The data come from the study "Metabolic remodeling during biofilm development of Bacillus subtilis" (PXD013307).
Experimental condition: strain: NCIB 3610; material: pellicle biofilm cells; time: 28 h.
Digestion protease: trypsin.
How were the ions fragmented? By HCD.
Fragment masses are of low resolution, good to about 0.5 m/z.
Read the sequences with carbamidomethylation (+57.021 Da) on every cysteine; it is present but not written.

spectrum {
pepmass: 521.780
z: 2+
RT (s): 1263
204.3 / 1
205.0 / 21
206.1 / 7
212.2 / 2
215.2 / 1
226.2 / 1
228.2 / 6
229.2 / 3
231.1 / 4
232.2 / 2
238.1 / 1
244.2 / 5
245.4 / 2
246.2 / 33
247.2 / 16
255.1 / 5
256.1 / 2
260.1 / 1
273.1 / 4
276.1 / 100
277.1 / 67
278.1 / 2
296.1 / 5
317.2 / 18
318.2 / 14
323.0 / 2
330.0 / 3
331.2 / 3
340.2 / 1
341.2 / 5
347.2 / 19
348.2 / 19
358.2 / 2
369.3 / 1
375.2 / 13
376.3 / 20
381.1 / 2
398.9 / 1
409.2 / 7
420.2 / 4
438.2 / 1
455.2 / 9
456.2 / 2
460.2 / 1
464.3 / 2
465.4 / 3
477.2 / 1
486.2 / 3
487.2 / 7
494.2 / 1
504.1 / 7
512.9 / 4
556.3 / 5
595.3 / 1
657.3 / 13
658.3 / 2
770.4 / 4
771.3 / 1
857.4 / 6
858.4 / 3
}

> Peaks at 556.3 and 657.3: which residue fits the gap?
The spacing of 101.0 matches threonine (T), whose residue mass is 101.0.

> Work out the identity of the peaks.
244.2: y2
255.1: b3-H2O
273.1: b3
341.2: y3-NH3
455.2: y4
456.2: y4 isotope
486.2: y9 2+
487.2: b5
556.3: y5
657.3: y6
658.3: y6 isotope
770.4: y7
771.3: y7 isotope
857.4: y8
858.4: y8 isotope

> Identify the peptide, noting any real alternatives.
ANSLTTPNPK, firm